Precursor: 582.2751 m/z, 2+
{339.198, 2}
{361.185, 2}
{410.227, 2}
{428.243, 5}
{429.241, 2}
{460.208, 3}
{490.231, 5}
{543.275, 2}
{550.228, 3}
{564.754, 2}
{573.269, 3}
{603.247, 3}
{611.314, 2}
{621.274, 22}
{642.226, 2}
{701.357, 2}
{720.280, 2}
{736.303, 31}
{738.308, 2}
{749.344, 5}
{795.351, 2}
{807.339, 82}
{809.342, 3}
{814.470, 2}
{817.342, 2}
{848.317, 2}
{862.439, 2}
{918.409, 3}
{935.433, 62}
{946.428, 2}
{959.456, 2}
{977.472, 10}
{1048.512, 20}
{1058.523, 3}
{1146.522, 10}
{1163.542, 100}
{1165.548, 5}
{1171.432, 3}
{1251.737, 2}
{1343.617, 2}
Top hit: DLKADMERW
Estimated confidence: almost certain
Molecular formula: C50H78N14O16S | Precursor error: -7.3 ppm | Backbone bonds with an ion: 7 of 8 | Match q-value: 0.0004 | Protein match: Sorting nexin-30 (SNX30, Q5VWJ9) | Position in protein: 385-393 | Order taken from the database: E7-R8
Assigned peaks: {"b3-H2O": 339.198, "b4-H2O": 410.227, "b4": 428.243, "b4 13C": 429.241, "y3": 490.231, "b5": 543.275, "parent-H2O²⁺": 573.269, "y4": 621.274, "y5": 736.303, "y6": 807.339, "y7-NH3": 918.409, "y7": 935.433, "b8": 959.456, "y8": 1048.512, "parent": 1163.542}

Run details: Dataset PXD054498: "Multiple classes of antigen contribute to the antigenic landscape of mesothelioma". Sample organism: Homo sapiens. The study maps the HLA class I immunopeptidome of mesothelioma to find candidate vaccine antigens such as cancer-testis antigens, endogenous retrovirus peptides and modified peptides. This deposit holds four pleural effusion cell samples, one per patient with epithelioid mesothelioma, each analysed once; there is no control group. Experimental condition: material: pleural effusion cells; clinical group: epithelioid malignant pleural mesothelioma; extract: HLA class I peptides (W6/32 immunoprecipitation). Protease: none. Spectra from Bruker Daltonics timsTOF series.